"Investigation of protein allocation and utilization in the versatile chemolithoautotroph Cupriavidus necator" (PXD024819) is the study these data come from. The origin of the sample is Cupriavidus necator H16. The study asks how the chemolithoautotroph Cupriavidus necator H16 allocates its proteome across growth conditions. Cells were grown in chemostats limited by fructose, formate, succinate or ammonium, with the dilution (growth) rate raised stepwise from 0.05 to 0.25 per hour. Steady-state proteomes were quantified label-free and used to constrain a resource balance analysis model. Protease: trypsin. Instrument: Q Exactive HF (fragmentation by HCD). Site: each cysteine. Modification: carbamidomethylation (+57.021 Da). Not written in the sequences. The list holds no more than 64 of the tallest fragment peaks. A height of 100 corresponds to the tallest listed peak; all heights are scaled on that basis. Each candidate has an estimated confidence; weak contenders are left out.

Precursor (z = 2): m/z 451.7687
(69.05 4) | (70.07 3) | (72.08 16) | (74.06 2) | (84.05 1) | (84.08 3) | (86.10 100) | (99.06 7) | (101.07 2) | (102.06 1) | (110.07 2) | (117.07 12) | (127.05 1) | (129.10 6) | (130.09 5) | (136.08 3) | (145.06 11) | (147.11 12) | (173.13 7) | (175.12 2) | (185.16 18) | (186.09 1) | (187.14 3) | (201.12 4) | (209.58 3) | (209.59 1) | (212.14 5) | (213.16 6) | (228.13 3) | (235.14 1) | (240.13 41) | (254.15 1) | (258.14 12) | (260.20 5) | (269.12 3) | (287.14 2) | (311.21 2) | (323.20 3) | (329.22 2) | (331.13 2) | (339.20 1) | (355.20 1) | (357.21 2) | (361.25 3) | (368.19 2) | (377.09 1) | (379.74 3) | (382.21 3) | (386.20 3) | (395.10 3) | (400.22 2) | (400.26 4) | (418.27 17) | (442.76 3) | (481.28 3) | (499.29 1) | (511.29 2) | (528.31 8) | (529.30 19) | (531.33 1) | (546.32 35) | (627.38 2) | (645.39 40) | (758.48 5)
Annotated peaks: 147.11 (y1 +K); 260.20 (y2 +I); 361.25 (y3 +T); 418.27 (y4 +G); 546.32 (y5 +Q); 645.39 (y6 +V); 323.20 (y6++); 758.48 (y7 +L); 379.74 (y7++); 145.06 (b2 +GS); 258.14 (b3 +L); 357.21 (b4 +V); 129.10 (y1-H2O); 130.09 (y1-NH3); 400.26 (y4-H2O); 201.12 (y4-NH3++); 528.31 (y5-H2O); 529.30 (y5-NH3); 627.38 (y6-H2O); 127.05 (b2-H2O); 240.13 (b3-H2O); 339.20 (b4-H2O); 117.07 (a2); 329.22 (a4); 442.76 (p-H2O++); 185.16 (internal-LV-CO); 186.09 (internal-QG); 213.16 (internal-LV); 228.13 (internal-VQ); 269.12 (internal-QGT-H2O); 287.14 (internal-QGT); 386.20 (internal-VQGT); 400.22 (internal-QGTI); 72.08 (immonium V); 74.06 (immonium T); 84.05 (immonium Q-NH3); 84.08 (immonium K-NH3); 86.10 (immonium L/I); 101.07 (immonium Q)
Assignment: GSLVQGTIK (secure, 99%)
Modified residues: none
Elemental formula: C39H71N11O13
Calculated monoisotopic mass: 901.5233 Da
Precursor mass error: -0.5 ppm
Matched intensity: 86%
Cleavages seen: 7 of 8
Protein match: 30S ribosomal protein S1 (rpsA, Q0KDH6)
Precursor neutral mass: 901.523 Da